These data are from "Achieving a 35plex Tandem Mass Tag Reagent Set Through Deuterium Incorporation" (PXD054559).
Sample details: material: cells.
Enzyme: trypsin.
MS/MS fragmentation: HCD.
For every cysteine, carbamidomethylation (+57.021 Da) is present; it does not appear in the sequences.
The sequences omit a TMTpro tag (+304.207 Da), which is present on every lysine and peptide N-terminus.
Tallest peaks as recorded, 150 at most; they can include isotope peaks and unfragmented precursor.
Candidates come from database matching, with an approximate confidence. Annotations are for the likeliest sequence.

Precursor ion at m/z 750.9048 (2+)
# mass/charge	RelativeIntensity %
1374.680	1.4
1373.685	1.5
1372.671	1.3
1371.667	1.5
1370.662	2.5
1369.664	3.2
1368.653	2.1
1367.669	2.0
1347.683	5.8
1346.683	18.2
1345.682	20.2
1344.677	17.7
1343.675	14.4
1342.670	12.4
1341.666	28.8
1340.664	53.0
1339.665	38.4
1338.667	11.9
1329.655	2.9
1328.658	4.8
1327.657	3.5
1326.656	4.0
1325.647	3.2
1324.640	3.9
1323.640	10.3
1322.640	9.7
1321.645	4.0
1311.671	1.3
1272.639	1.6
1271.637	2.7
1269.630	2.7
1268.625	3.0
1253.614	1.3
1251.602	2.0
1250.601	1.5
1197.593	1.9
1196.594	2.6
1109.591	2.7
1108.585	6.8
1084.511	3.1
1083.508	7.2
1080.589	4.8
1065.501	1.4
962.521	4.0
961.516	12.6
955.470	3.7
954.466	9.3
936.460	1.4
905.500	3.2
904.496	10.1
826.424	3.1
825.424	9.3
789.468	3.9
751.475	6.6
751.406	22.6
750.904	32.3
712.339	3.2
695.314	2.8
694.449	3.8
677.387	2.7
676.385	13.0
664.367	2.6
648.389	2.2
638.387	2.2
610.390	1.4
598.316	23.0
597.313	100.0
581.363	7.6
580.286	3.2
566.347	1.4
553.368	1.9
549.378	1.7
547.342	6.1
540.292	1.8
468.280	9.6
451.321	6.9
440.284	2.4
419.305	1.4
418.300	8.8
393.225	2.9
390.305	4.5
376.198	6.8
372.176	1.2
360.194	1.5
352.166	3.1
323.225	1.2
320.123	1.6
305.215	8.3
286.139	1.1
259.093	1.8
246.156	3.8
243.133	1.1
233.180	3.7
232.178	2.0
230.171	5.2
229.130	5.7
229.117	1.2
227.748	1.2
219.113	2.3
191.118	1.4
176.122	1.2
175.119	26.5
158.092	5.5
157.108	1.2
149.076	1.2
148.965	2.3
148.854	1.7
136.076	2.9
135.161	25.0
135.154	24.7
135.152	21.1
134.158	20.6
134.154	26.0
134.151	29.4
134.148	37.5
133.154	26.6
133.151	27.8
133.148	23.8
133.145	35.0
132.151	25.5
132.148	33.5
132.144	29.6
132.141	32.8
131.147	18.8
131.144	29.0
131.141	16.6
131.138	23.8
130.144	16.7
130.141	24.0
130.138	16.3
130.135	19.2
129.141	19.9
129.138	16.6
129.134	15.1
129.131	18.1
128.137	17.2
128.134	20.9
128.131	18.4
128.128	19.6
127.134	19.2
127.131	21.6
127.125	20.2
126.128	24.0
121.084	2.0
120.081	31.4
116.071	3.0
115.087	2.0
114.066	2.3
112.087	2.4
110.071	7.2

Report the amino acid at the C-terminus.
R = arginine.

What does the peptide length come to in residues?
Peptide length = 10 residues.

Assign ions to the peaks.
175.12 [y1]; 246.16 [y2]; 393.23 [y3]; 540.29 [y4]; 597.31 [y5]; 712.34 [y6]; 825.42 [y7]; 954.47 [y8]; 1083.51 [y9]; 418.30 [b1]; 547.34 [b2]; 676.39 [b3]; 789.47 [b4]; 904.50 [b5]; 961.52 [b6]; 1108.59 [b7]; 157.11 [y1-H2O]; 158.09 [y1-NH3]; 229.13 [y2-NH3]; 376.20 [y3-NH3]; 580.29 [y5-NH3]; 695.31 [y6-NH3]; 936.46 [y8-H2O]; 1065.50 [y9-H2O]; 390.31 [a1]; 648.39 [a3]; 1080.59 [a7]; 750.90 [precursor^2]; 191.12 [int(FA-CO)]; 219.11 [int(FA)]; 229.12 [int(ID)]; 243.13 [int(EI)]; 259.09 [int(EE)]; 286.14 [int(IDG)]; 320.12 [int(DGF)]; 352.17 [int(GFF)]; 372.18 [int(EEI)]; 112.09 [immonium R-NH3]; 120.08 [immonium F]; 305.22 [cleaved tag]; 126.13 [reporter]; 127.13 [reporter]; 127.13 [reporter]; 127.13 [reporter]; 128.13 [reporter]; 128.13 [reporter]; 128.13 [reporter]; 128.14 [reporter]; 129.13 [reporter]; 129.13 [reporter]; 129.14 [reporter]; 129.14 [reporter]; 130.14 [reporter]; 130.14 [reporter]; 130.14 [reporter]; 130.14 [reporter]; 131.14 [reporter]; 131.14 [reporter]; 131.14 [reporter]; 131.15 [reporter]; 132.14 [reporter]; 132.14 [reporter]; 132.15 [reporter]; 132.15 [reporter]; 133.15 [reporter]; 133.15 [reporter]; 133.15 [reporter]; 133.15 [reporter]; 134.15 [reporter]; 134.15 [reporter]; 134.15 [reporter]; 134.16 [reporter]; 135.15 [reporter]; 135.15 [reporter]; 135.16 [reporter]; 121.08 [immonium F M+1]; 176.12 [y1 M+1]; 419.31 [b1 M+1]; 598.32 [y5 M+1]; 677.39 [b3 M+1]; 751.41 [precursor^2 M+1]; 826.42 [y7 M+1]; 905.50 [b5 M+1]; 955.47 [y8 M+1]; 962.52 [b6 M+1]; 1084.51 [y9 M+1]; 1109.59 [b7 M+1]

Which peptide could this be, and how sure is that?
- LEEIDGFFAR, probability 99%

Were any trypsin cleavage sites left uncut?
Missed cleavages: none.

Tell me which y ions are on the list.
y1, y2, y3, y4, y5, y6, y7, y8 and y9.

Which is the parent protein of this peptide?
Sulfhydryl oxidase 1 (QSOX1, O00391), residues 173 to 182.

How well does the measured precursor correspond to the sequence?
Since the calculated m/z is 750.9045, the error works out to +0.4 ppm.